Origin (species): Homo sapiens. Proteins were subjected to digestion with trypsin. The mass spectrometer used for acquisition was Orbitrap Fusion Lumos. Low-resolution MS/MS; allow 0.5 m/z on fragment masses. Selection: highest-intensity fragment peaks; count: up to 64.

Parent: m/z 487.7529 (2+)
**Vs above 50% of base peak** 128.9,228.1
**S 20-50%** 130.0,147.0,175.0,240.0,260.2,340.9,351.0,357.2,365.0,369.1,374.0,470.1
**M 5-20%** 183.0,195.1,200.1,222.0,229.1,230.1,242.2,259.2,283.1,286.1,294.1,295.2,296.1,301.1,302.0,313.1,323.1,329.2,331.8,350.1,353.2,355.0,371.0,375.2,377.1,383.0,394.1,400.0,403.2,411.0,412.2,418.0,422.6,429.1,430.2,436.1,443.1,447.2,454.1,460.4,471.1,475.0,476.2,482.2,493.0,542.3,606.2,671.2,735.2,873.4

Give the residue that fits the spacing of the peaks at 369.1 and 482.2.
Gap 113.1: leucine or isoleucine (L/I), residue mass 113.1.

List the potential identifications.
[-17.0265]-QKEIQAM[+15.9949]K
Assignment confidence: almost certain
Close rivals: n/a

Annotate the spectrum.
y1 at 147.0, b2-H2O at 222.0, b2 at 240.0, y2 at 294.1, b3-H2O at 351.0, y3 at 365.0, b3 at 369.1, y4-NH3 at 476.2, b4 at 482.2, y4 at 493.0, y5 at 606.2, y6 at 735.2

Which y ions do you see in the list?
y1, y2, y3, y4, y5 and y6.

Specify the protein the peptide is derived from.
Spectrin alpha chain, erythrocytic 1 (SPTA1, P02549), residues 2203 to 2210.

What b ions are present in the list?
b2, b3 and b4.

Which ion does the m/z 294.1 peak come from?
m/z 294.1 is due to y2, that is, the last 2 residues (MK), charge 1+.